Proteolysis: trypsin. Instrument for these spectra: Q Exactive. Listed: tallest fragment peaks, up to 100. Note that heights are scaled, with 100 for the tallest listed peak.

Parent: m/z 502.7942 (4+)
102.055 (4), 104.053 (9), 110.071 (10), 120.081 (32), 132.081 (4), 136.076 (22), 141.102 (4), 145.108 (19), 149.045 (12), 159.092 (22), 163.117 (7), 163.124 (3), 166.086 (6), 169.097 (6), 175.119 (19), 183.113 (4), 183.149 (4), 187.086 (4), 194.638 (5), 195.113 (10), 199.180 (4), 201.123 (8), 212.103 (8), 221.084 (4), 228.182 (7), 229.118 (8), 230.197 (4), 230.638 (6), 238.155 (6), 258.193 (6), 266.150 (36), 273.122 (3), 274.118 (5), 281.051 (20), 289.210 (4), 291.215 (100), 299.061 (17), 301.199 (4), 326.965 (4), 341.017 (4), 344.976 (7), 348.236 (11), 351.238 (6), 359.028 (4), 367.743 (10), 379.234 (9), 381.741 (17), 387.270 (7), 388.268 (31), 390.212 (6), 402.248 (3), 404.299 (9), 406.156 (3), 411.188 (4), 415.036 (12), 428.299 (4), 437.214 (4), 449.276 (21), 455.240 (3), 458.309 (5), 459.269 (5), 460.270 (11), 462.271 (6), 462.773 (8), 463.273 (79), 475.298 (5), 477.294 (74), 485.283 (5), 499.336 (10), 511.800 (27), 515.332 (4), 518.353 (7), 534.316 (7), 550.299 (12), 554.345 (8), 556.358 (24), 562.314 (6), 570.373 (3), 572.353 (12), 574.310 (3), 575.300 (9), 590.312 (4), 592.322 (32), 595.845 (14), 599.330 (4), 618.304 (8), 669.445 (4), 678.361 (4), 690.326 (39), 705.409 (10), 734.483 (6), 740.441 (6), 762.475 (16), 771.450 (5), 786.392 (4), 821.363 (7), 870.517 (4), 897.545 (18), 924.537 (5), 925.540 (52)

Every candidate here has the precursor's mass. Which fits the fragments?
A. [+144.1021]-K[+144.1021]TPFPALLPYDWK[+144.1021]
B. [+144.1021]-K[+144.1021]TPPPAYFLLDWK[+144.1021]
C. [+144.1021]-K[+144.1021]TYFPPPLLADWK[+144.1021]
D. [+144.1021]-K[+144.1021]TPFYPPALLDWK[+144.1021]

Result: D, [+144.1021]-K[+144.1021]TPFYPPALLDWK[+144.1021].

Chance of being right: 0.99
Peak assignments:
120.081  immonium F
136.076  immonium Y
141.102  PA-CO internal
145.108  intact tag
159.092  immonium W
169.097  PA internal
195.113  PP internal
201.123  LD-CO internal
229.118  LD internal
230.638  y2-NH3(2+)
266.150  PPA internal
291.215  y1
379.234  PPAL internal
381.741  b4(2+)
460.270  y2-NH3
463.273  b5(2+)
477.294  y2
485.283  y7-NH3(2+)
511.800  b6(2+)
518.353  b2
574.310  y3-H2O
575.300  y3-NH3
592.322  y3
595.845  b8(2+)
705.409  y4
734.483  a4
762.475  b4
897.545  a5
925.540  b5